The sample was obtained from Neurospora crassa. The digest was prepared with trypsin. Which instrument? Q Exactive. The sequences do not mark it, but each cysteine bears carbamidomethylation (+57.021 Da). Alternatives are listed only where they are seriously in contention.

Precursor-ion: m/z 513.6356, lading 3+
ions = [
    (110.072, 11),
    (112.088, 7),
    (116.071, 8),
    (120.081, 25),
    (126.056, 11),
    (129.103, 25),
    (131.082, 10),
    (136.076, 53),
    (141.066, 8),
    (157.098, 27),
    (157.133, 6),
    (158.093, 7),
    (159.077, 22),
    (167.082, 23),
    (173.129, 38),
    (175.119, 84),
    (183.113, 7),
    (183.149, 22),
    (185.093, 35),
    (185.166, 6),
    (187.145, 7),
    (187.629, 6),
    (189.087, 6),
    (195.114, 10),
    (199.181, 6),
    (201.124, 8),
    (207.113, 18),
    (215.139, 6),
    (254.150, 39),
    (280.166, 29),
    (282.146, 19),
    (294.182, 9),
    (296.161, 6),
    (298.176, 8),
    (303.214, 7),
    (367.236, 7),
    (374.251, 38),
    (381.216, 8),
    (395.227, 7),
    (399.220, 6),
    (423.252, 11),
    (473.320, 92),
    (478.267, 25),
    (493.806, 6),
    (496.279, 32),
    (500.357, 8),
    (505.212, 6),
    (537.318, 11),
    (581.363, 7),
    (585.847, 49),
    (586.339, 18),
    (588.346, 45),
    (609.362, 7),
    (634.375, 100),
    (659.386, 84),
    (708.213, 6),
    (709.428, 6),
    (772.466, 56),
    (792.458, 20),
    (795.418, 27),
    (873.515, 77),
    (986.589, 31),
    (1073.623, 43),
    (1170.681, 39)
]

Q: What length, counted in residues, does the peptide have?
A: A total of 15 residues.

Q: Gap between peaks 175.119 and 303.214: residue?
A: Gap: 128.095 | Match: lysine (K) | Residue mass: 128.095

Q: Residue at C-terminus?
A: That is arginine (R).

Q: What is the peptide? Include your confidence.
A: ASLPPSLTIADVAKR 99%

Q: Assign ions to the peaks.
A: 112.09 = Imm-R-NH3 | 131.08 = a2 | 141.07 = b2-H2O | 157.10 = internal PS-CO | 158.09 = y1-NH3 | 159.08 = b2 | 167.08 = internal PS-H2O | 173.13 = internal SL-CO | 175.12 = y1 | 183.11 = internal SL-H2O | 185.09 = internal PS | 187.15 = internal LT-CO | 187.63 = y3^2 | 195.11 = internal PP | 201.12 = internal SL | 215.14 = internal LT | 254.15 = b3-H2O | 280.17 = internal SLP-H2O | 282.15 = internal PPS | 298.18 = internal SLP | 303.21 = y2 | 374.25 = y3 | 395.23 = internal SLPP | 423.25 = y12^3 | 473.32 = y4 | 493.81 = y9^2 | 496.28 = internal PPSLT | 537.32 = y10^2 | 585.85 = y11^2 | 588.35 = y5 | 609.36 = internal PPSLTI | 634.38 = y12^2 | 659.39 = y6 | 772.47 = y7 | 873.52 = y8 | 986.59 = y9 | 1073.62 = y10 | 1170.68 = y11